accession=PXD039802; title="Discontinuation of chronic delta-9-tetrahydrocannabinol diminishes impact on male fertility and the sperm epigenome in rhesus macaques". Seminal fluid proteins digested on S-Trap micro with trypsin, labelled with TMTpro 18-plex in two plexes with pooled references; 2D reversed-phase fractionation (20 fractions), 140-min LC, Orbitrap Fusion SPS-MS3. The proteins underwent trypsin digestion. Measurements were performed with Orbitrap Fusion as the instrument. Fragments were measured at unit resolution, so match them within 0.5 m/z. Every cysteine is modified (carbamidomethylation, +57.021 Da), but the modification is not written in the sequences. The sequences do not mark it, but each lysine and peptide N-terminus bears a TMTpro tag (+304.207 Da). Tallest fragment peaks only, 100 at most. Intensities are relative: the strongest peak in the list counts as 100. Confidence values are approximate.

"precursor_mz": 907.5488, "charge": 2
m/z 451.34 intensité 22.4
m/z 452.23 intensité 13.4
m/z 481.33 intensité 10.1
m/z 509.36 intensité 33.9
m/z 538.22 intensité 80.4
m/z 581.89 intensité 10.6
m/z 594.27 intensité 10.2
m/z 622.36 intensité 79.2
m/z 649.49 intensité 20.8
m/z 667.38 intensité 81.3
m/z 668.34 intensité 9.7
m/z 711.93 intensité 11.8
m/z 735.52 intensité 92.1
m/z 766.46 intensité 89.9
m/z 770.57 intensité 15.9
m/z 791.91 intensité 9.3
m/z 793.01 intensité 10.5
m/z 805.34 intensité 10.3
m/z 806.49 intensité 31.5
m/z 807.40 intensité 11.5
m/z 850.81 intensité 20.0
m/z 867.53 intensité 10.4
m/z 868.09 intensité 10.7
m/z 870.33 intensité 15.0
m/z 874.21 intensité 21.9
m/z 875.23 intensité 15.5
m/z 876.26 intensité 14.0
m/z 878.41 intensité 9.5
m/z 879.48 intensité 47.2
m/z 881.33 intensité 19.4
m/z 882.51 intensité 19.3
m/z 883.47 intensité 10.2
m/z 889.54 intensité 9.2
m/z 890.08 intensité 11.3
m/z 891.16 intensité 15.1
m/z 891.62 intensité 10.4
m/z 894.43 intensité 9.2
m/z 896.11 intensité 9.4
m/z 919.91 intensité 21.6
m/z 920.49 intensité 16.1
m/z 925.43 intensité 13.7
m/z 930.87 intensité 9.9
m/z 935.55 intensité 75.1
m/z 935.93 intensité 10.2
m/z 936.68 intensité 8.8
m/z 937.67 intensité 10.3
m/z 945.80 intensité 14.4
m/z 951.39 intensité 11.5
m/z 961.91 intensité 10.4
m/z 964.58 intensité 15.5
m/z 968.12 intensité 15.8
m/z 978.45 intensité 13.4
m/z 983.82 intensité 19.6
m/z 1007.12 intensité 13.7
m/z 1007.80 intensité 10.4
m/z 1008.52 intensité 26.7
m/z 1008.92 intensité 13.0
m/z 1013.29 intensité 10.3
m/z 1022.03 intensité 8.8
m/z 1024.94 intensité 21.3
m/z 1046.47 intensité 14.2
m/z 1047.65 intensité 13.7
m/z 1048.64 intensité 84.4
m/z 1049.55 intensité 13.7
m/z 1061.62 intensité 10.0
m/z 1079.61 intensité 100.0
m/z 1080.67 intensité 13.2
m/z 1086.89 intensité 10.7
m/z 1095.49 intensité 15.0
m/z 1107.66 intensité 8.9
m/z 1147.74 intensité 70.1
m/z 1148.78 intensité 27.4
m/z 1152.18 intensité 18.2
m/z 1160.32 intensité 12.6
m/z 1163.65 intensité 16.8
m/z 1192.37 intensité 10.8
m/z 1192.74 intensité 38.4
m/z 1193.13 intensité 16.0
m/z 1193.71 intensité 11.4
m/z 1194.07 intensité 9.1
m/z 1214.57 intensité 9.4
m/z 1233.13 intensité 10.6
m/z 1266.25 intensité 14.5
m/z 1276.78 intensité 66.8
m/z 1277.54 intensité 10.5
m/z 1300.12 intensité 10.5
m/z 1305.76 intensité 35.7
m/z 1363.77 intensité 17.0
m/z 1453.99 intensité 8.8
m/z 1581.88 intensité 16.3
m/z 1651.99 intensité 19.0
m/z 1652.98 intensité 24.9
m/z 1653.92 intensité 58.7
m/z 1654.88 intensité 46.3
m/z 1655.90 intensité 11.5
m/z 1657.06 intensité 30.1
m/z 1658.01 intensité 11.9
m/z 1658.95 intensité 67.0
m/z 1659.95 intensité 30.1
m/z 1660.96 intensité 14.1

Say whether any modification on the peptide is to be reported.
No, nothing to report.

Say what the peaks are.
451.34: y1 | 481.33: a2 | 509.36: b2 | 538.22: y2 | 622.36: b3 | 667.38: y3 | 668.34: y3 13C | 735.52: b4 | 766.46: y4 | 806.49: b5 | 807.40: b5 13C | 879.48: y5 | 935.55: b6 | 1008.52: y6 | 1048.64: b7 | 1049.55: b7 13C | 1061.62: y7-H2O | 1079.61: y7 | 1080.67: y7 13C | 1147.74: b8 | 1148.78: b8 13C | 1192.74: y8 | 1276.78: b9 | 1305.76: y9 | 1363.77: b10

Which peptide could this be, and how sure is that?
GFIIAEIVESK 99%

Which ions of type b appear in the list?
b2, b3, b4, b5, b6, b7, b8, b9 and b10.

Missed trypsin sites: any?
There are none.

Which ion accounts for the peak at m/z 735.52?
At m/z 735.52 the ion is b4, which denotes the first 4 residues (GFII), charge 1+.